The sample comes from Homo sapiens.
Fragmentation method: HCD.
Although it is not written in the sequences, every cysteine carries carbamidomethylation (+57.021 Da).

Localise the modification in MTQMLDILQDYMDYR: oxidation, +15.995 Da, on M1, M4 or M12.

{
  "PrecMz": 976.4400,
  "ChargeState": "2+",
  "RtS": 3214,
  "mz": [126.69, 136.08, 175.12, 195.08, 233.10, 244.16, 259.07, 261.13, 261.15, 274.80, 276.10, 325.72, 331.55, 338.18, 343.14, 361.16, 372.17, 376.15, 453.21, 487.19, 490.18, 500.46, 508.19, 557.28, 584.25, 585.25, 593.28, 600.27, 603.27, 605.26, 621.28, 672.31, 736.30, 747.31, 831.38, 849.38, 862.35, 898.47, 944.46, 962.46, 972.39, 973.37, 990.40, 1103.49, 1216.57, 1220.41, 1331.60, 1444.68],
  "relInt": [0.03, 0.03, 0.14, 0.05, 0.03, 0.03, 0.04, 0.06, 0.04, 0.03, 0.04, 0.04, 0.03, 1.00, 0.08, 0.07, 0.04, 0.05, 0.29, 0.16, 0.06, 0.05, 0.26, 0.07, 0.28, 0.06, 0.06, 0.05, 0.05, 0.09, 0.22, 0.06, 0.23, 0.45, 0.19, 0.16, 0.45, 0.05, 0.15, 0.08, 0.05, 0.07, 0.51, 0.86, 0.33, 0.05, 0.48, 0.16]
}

The site is M4: MTQM(+15.99)LDILQDYMDYR. Looking at b(2) at 233.10 and b(3) at 361.16, the match is with M4, not with M1. A fit to y(7) at 990.40, y(8) at 1103.49 and y(10) at 1331.60 is obtained with M4 and not with M12.

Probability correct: 99%
Fragment ions: Y immonium at 136.08, y(1) at 175.12, b(2) at 233.10, internal-M(+15.99)L at 261.13, internal-QM(+15.99) at 276.10, y(2) at 338.18, b(3)-H2O at 343.14, b(3) at 361.16, internal-M(+15.99)LD at 376.15, y(3) at 453.21, y(7)-NH3^2+ at 487.19, b(4)-H2O at 490.18, b(4) at 508.19, b(5)-CH4SO at 557.28, y(4) at 584.25, a(5) at 593.28, y(9)-NH3^2+ at 600.27, b(5)-H2O at 603.27, b(5) at 621.28, b(6) at 736.30, y(5) at 747.31, b(7)-H2O at 831.38, b(7) at 849.38, y(6) at 862.35, b(8)-CH4SO at 898.47, b(8)-H2O at 944.46, b(8) at 962.46, y(7)-H2O at 972.39, y(7)-NH3 at 973.37, y(7) at 990.40, y(8) at 1103.49, y(9) at 1216.57, y(10) at 1331.60, y(11) at 1444.68